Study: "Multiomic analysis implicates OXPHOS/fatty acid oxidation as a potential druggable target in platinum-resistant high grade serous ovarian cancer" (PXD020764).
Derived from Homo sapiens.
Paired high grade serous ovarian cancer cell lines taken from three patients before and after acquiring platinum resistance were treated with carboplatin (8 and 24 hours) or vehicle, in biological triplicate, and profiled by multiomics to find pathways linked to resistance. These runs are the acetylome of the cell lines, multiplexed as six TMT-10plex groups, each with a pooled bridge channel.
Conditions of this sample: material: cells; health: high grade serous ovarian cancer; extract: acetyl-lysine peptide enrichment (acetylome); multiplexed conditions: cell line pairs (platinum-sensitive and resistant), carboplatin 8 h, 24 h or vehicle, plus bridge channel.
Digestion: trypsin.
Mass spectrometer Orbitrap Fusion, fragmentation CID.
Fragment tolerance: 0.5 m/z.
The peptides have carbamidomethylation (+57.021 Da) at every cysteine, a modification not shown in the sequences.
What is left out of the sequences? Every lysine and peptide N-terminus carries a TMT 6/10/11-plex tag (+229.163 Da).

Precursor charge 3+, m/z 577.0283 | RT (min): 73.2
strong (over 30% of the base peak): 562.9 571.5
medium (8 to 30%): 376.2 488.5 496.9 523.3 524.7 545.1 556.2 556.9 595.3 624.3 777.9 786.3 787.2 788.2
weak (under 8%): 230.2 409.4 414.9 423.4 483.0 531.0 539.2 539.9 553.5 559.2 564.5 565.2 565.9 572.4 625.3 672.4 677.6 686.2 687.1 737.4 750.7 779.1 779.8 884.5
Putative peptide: RRGFVFITFK [99%]
PTMs: only the fixed ones | Chemical formula: C78[13C]8H135N19[15N]2O16 | Calculated mass: 1728.0605 Da | Precursor error: +1.5 ppm | Share of listed intensity explained: 22% | Bonds covered: 7 of 9 | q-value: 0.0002 | Protein match: Heterogeneous nuclear ribonucleoprotein A/B (HNRNPAB, Q99729) | Taxon: Homo sapiens | Neutral mass: 1728.063 Da | Order not fixed by the main ion series: R2-G3, F4-V5
Fragment ions: 624.3 (y3), 523.3 (y2), 595.3 (b8-NH3(2+) or b8-H2O(2+)), 556.9 (y7-H2O(2+)), 376.2 (y1), 496.9 (b6(2+)), 553.5 (b7(2+)), 565.9 (y7(2+)), 737.4 (y4), 677.6 (b9(2+)), 625.3 (y3 13C), 423.4 (b5(2+)), 884.5 (y5), 672.4 (y9(2+))